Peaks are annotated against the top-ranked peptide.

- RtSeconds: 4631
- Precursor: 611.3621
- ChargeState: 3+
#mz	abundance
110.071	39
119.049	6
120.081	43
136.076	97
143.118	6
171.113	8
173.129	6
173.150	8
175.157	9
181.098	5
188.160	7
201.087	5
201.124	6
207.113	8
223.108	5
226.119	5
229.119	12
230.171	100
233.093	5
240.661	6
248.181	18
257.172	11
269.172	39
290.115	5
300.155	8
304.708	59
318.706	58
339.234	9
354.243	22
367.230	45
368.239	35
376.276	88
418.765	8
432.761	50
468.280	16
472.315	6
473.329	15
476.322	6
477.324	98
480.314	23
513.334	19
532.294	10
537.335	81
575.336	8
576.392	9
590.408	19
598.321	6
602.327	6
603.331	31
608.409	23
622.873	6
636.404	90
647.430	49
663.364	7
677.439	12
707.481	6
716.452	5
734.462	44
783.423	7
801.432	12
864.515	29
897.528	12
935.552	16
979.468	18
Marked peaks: y1 +K[TMT6plex] (376.276), y2 +T (477.324), y3 +L (590.408), y4 +G (647.430), y5 +S (734.462), y6 +Y (897.528), b1 +[TMT6plex]-H (367.230), b2 +L (480.314), b2(2+) (240.661), b3 +G (537.335), b3(2+) (269.172), b4 +V (636.404), b4(2+) (318.706), b5(2+) +V (368.239), b6 +E (864.515), b6(2+) (432.761), b7 +A (935.552), b7(2+) (468.280), y5-H2O (716.452), a1 (339.234), a4 (608.409), int(LG-CO) (143.118), int(LG) (171.113), int(EA) (201.087), int(VE-CO) (201.124), int(VE) (229.119), int(VEA) (300.155), imm H (110.071), imm Y (136.076), cleaved tag (230.171)
Best hit: [TMT6plex]-HLGVVEAYSGLTK[TMT6plex]
Estimated probability: 99%
Modifications: a TMT 6/10/11-plex tag on the N-terminus and a TMT 6/10/11-plex tag on K13; Precursor mass error: +1.9 ppm; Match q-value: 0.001; Protein: ATP-dependent RNA helicase A (DHX9, Q08211); Protein positions: 252-264; Protein's organism: Homo sapiens

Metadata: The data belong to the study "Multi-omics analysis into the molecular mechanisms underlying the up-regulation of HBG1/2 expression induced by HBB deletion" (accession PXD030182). The sample analysed here came from Homo sapiens. Enzymatic digestion was performed using trypsin. Mass spectrometer: LTQ Orbitrap. Fragmentation method: HCD.